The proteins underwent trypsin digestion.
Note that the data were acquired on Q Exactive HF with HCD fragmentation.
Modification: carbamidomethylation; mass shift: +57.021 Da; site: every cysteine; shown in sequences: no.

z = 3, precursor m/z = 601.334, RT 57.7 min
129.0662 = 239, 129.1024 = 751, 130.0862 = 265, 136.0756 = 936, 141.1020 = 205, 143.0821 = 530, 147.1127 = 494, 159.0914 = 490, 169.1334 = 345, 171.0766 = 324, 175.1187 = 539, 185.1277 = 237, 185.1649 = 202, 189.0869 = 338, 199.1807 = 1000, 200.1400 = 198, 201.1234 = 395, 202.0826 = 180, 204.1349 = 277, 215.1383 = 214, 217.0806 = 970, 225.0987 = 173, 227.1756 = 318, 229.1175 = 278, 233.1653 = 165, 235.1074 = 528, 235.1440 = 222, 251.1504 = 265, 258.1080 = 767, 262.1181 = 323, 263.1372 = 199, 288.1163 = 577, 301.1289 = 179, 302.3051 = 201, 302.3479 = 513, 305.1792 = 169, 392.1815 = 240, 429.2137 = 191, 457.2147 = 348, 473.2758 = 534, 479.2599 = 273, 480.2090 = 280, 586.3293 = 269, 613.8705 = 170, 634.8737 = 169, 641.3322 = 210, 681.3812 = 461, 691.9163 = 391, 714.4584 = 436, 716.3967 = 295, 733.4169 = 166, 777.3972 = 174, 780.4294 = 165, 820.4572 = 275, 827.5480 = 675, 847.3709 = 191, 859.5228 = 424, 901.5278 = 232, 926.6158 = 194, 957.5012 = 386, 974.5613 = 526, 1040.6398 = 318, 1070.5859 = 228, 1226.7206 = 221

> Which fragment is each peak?
y1 at 147.1127; y2 at 204.1349; y3 at 305.1792; y5 at 473.2758; y7 at 733.4169; y8 at 820.4572; y9 at 957.5012; y9^2 at 479.2599; y10 at 1070.5859; y12^2 at 634.8737; y13^2 at 716.3967; b2 at 143.0821; b3 at 258.1080; y1-18 at 129.1024; y1-17 at 130.0862; DLY internal at 392.1815; Y immonium at 136.0756

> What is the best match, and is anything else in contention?
AADLYVVLHSFLPATGK
Match probability: 0.99

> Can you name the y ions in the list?
y1, y2, y3, y5, y7, y8, y9, y10, y12 and y13.

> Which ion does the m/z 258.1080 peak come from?
Peak at m/z 258.1080, assigned b3: the first 3 residues (AAD), charge 1+.

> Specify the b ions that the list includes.
b2 and b3.